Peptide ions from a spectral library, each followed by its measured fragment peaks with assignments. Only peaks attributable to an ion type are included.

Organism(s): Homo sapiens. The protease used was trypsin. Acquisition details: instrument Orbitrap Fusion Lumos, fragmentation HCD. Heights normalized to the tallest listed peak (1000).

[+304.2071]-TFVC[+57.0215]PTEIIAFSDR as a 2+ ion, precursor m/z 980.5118
[175.12, 624] "y(1)" / [406.26, 465] "b(1)" / [553.33, 505] "b(2)" /
[624.41, 170] "a(3)" / [652.40, 637] "b(3)" / [784.43, 225] "a(4)" /
[812.43, 524] "b(4)" / [821.46, 347] "y(7)" / [1139.58, 181] "b(7)" /
[1148.59, 839] "y(10)" / [1252.65, 272] "b(8)" / [1308.62, 1000] "y(11)" /
[1407.69, 695] "y(12)" / [1554.76, 459] "y(13)"
Match confidence: secure, 99%

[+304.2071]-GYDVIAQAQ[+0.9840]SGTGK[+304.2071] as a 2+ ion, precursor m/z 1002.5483
[305.21, 154] "cleaved tag" / [362.23, 129] "b(1)" / [451.32, 200] "y(1)" /
[508.34, 373] "y(2)" / [525.30, 141] "b(2)" / [640.33, 1000] "b(3)" /
[666.41, 364] "y(4)" / [739.40, 749] "b(4)" / [753.44, 418] "y(5)" /
[852.48, 870] "b(5)" / [882.49, 221] "y(6)" / [923.52, 608] "b(6)" /
[953.52, 479] "y(7)" / [993.54, 277] "parent-H2O++" / [1051.57, 489] "b(7)" /
[1081.58, 319] "y(8)" / [1122.61, 292] "b(8)" / [1152.62, 436] "y(9)" /
[1251.65, 294] "b(9)" / [1265.70, 349] "y(10)" / [1364.77, 194] "y(11)"
Match confidence: secure, 99%